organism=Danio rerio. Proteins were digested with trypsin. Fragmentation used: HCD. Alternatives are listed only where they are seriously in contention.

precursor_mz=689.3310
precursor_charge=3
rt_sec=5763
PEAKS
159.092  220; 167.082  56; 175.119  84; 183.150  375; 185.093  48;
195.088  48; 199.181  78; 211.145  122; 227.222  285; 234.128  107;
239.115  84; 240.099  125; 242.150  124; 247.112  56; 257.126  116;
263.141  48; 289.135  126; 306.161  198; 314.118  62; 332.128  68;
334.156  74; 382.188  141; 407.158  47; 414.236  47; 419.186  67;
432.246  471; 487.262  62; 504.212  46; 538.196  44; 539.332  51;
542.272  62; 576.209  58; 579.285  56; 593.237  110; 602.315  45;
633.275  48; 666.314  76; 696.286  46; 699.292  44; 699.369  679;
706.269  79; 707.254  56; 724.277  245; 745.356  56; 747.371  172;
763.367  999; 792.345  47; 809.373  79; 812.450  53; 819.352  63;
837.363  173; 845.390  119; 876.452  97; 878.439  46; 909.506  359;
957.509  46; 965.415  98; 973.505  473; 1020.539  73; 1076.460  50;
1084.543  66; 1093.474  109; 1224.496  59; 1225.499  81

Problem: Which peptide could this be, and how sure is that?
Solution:
1. WFGSDMLQQPLPSM[Oxidation]PSTK, confident, 99%

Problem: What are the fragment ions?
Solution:
mz,ion
159.09,immonium W
167.08,internal PS-H2O
183.15,internal PL-CO
185.09,internal PS
211.15,internal PL
242.15,internal LQ
257.13,internal QQ
306.16,a2
314.12,internal PSM[Oxidation]-H2O
332.13,internal PSM[Oxidation]
334.16,b2
382.19,y7++
407.16,internal FGSD
414.24,y4-H2O
432.25,y4
579.29,y5
593.24,b5
602.32,y6-CH4SO
666.31,y6
696.29,a6
699.37,y7-CH4SO
706.27,b6-H2O
724.28,b6
745.36,y7-H2O
763.37,y7
809.37,a7
812.45,y8-CH4SO
819.35,b7-H2O
837.36,b7
876.45,y8
909.51,y9-CH4SO
965.42,b8
973.51,y9
1076.46,b9-NH3
1084.54,y10-NH3
1093.47,b9

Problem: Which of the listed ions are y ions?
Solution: y4, y5, y6, y7, y8 and y9.

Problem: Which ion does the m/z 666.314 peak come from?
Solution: You are looking at y6 at m/z 666.314, which corresponds to the last 6 residues (SMPSTK), charge 1+.

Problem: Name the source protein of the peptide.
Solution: Eukaryotic translation initiation factor 4E transporter isoform X1 (eif4enif1, A0AC58JRD3), residues 916 to 933.

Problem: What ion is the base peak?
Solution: It is y7 at m/z 763.367: the last 7 residues (PSMPSTK), charge 1+.